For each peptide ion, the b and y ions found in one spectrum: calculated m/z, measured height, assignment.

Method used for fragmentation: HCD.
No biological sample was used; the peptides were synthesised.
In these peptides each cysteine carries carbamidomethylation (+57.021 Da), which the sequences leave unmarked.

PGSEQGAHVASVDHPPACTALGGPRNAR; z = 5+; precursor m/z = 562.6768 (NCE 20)
[155.081, 560] b2+
[243.137, 237] y7+++
[371.156, 446] b4+
[382.670, 1967] b8++
[432.204, 1694] b9++
[447.567, 258] y13+++
[458.213, 703] b14+++
[467.723, 775] b10++
[479.918, 10000] y14+++
[490.564, 421] b15+++
[525.604, 397] y15+++
[560.773, 379] b12++
[618.286, 814] b13++
[625.980, 845] y18+++
[627.273, 439] b7+
[649.659, 4346] y19+++
[657.299, 242] b20+++
[670.846, 1637] y13++
[682.681, 1289] y20+++
[686.816, 5239] b14++
[719.373, 899] y14++
[728.368, 369] y21+++

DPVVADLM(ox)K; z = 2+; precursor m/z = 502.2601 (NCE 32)
[147.113, 5713] y1+
[213.087, 6621] b2+
[294.148, 3894] y2+
[312.155, 9087] b3+
[396.220, 80] y7++
[407.232, 2510] y3+
[411.224, 1422] b4+
[444.747, 1848] y8++
[482.261, 756] b5+
[522.259, 2100] y4+
[593.296, 8979] y5+
[597.288, 267] b6+
[692.365, 10000] y6+
[791.433, 3340] y7+
[857.407, 529] b8+

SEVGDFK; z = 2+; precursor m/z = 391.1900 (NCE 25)
[147.113, 637] y1+
[217.082, 6108] b2+
[283.153, 223] y5++
[294.181, 4004] y2+
[316.150, 269] b3+
[373.172, 76] b4+
[409.208, 325] y3+
[466.230, 3650] y4+
[488.199, 70] b5+
[565.298, 10000] y5+
[694.341, 557] y6+

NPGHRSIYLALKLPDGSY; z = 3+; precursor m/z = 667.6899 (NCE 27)
[182.081, 10000] y1+
[212.103, 1343] b2+
[269.113, 2177] y2+
[325.162, 386] b6++
[326.135, 361] y3+
[381.704, 2234] b7++
[463.236, 3423] b8++
[519.778, 4592] b9++
[538.214, 3557] y5+
[538.803, 322] y10++
[555.296, 4683] b10++
[611.838, 1598] b11++
[651.298, 1611] y6+
[675.886, 1082] b12++
[732.428, 1562] b13++
[762.401, 1027] b7+
[779.393, 1803] y7+
[798.443, 509] y14++
[838.468, 768] b15++
[866.973, 2124] y15++
[866.978, 2124] b16++
[892.477, 2472] y8+
[895.483, 1985] y16++
[910.494, 2148] b17++
[925.464, 1078] b8+
[944.010, 500] y17++
[963.515, 3086] y9+
[1076.599, 896] y10+
[1109.585, 654] b10+
[1222.669, 390] b11+
[1239.662, 602] y11+

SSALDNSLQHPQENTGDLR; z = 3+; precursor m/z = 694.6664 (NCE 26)
[175.071, 745] b2+
[246.108, 1837] b3+
[288.203, 1617] y2+
[359.193, 856] b4+
[474.219, 519] b5+
[515.252, 472] y9++
[583.781, 833] y10++
[588.262, 106] b6+
[639.807, 130] b12++
[647.810, 670] y11++
[704.352, 1335] y12++
[747.868, 2092] y13++
[804.890, 3560] y14++
[862.403, 10000] y15++
[897.898, 91] b17++
[918.945, 4268] y16++
[954.464, 2202] y17++
[1029.496, 1313] y9+
[1166.555, 279] y10+

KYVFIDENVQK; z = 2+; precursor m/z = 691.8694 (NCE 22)
[147.113, 2262] y1+
[275.171, 2507] y2+
[292.166, 4735] b2+
[374.240, 369] y3+
[391.234, 5045] b3+
[488.283, 1381] y4+
[496.756, 244] y8++
[505.253, 245] b8++
[538.302, 2564] b4+
[554.787, 413] b9++
[617.325, 4366] y5+
[618.817, 254] b10++
[627.822, 1275] y10++
[651.386, 3449] b5+
[732.352, 5857] y6+
[766.413, 3190] b6+
[845.436, 4714] y7+
[895.456, 854] b7+
[992.505, 10000] y8+
[1009.499, 971] b8+
[1091.573, 9065] y9+
[1108.567, 2711] b9+
[1236.626, 2280] b10+
[1254.636, 9024] y10+

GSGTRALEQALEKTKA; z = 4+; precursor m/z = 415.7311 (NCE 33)
[145.061, 5972] b2+
[218.150, 7080] y2+
[319.198, 4185] y3+
[345.213, 3101] y6++
[380.732, 3311] y7++
[401.231, 1444] y11+++
[447.293, 4739] y4+
[450.730, 1108] b9++
[459.231, 1096] b5+
[486.947, 2114] y13+++
[505.954, 7495] y14+++
[524.290, 2429] b15+++
[576.335, 10000] y5+
[601.343, 1036] y11++
[689.419, 6064] y6+
[760.456, 4167] y7+
[772.395, 2455] b8+
[900.453, 2866] b9+

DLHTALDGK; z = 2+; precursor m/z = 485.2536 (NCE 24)
[147.113, 558] y1+
[204.134, 7305] y2+
[229.118, 386] b2+
[319.161, 726] y3+
[366.177, 3347] b3+
[371.198, 10000] y7++
[427.740, 2186] y8++
[432.245, 489] y4+
[467.225, 1238] b4+
[503.282, 1361] y5+
[538.262, 1823] b5+
[604.330, 5112] y6+
[651.346, 902] b6+
[741.389, 1949] y7+
[766.373, 4082] b7+
[823.394, 468] b8+

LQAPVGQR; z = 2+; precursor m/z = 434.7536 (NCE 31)
[175.119, 2776] y1+
[242.150, 5225] b2+
[278.664, 1837] y5++
[303.178, 162] y2+
[313.187, 1371] b3+
[360.199, 844] y3+
[459.267, 471] y4+
[556.320, 7715] y5+
[627.357, 10000] y6+
[755.416, 766] y7+

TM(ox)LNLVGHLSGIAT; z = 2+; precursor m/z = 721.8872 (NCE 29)
[120.066, 2185] y1+
[191.103, 4624] y2+
[249.090, 10000] b2+
[304.187, 165] y3+
[361.208, 155] y4+
[362.174, 2267] b3+
[427.740, 134] y9++
[441.729, 803] b8++
[476.217, 1853] b4+
[484.282, 411] y10++
[498.271, 631] b9++
[541.787, 814] b10++
[570.298, 4053] b11++
[589.301, 1859] b5+
[626.840, 967] b12++
[662.358, 710] b13++
[688.370, 665] b6+
[698.383, 377] y7+
[745.391, 96] b7+
[755.405, 1829] y8+
[854.473, 1433] y9+
[882.450, 564] b8+
[967.557, 899] y10+
[995.534, 696] b9+
[1081.600, 1160] y11+
[1082.566, 1132] b10+
[1139.588, 2971] b11+
[1194.684, 1870] y12+
[1252.672, 1754] b12+
[1323.709, 287] b13+
[1341.719, 49] y13+

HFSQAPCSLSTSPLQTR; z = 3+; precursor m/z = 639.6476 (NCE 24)
[307.685, 2546] y5++
[334.661, 1924] b6++
[351.201, 964] y6++
[414.677, 2283] b7++
[458.193, 2153] b8++
[514.735, 1110] b9++
[558.251, 1311] b10++
[571.262, 7676] b5+
[614.362, 10000] y5+
[673.840, 2622] y12++
[701.394, 5166] y6+
[802.442, 5532] y7+
[828.346, 1808] b7+
[889.474, 9438] y8+
[915.378, 3533] b8+
[1028.462, 2006] b9+

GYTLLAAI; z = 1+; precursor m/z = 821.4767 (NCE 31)
[132.102, 370] y1+
[203.139, 1272] y2+
[221.092, 1660] b2+
[274.176, 482] y3+
[322.140, 10000] b3+
[387.260, 513] y4+
[435.224, 4390] b4+
[500.344, 160] y5+
[548.308, 1614] b5+
[619.345, 1959] b6+
[690.382, 1338] b7+